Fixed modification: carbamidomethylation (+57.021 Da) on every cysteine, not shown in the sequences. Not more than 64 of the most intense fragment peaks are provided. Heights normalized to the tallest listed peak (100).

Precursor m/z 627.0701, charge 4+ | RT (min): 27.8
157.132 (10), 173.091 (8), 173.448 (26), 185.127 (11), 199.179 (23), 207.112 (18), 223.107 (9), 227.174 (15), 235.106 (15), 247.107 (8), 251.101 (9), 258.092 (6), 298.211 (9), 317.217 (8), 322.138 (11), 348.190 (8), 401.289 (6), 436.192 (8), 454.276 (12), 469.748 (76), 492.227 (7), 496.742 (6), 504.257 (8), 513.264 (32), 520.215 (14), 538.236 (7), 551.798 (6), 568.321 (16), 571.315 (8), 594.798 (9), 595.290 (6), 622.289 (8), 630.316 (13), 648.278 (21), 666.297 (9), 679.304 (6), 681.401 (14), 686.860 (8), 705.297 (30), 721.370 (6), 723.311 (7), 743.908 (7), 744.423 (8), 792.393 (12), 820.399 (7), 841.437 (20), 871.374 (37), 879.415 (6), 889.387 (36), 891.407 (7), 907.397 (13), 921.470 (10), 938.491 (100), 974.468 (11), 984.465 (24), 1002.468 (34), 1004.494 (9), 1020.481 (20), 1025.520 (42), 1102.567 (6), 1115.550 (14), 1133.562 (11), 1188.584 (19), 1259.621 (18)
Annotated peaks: 938.491 [y_8+], 469.748 [y_8++], 1025.520 [y_9+], 889.387 [b_9-H2O+], 1002.468 [b_10-H2O+], 513.264 [y_9++], 705.297 [b_7-H2O+], 199.179 [int II-CO], 648.278 [b_6-H2O+], 1020.481 [b_10+], 841.437 [y_7+], 1188.584 [y_10+], 207.112 [int AY-CO], 1259.621 [y_11+], 568.321 [y_5+], 235.106 [int AY], 227.174 [int II], 520.215 [b_5-H2O+], 681.401 [y_6+], 1115.550 [b_11-H2O+], 907.397 [b_9+], 630.316 [y_11++], 454.276 [y_4+], 322.138 [int AYS], 185.127 [int IA], 1133.562 [b_11+], 157.132 [int IA-CO], 921.470 [y_8-NH3+], 298.211 [int IIA], 223.107 [int YS-CO], 251.101 [int YS], 594.798 [y_10++], 348.190 [int IAY], 504.257 [y_9-H2O++], 317.217 [y_3+], 686.860 [y_12++], 173.091 [a_2+], 723.311 [b_7+], 679.304 [int PCINHG], 258.092 [int PC]
Sequence: EAEAHQGPSIIIAYSPCINHGIK
Confidence: almost certain, 99%
Mods: only the fixed ones | Theoretical neutral mass: 2504.2482 Da | Mass error: +1.2 ppm | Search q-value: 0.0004 | Residues the ladder does not order: E1-G7, P8-S9, G21-K23

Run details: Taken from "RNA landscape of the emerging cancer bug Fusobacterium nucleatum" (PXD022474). The sample derives from Fusobacterium nucleatum subsp. nucleatum ATCC 23726. Sample details: strain: ATCC 23726. Protein digestion was performed with trypsin. Instrument: Orbitrap Fusion (fragmentation by HCD).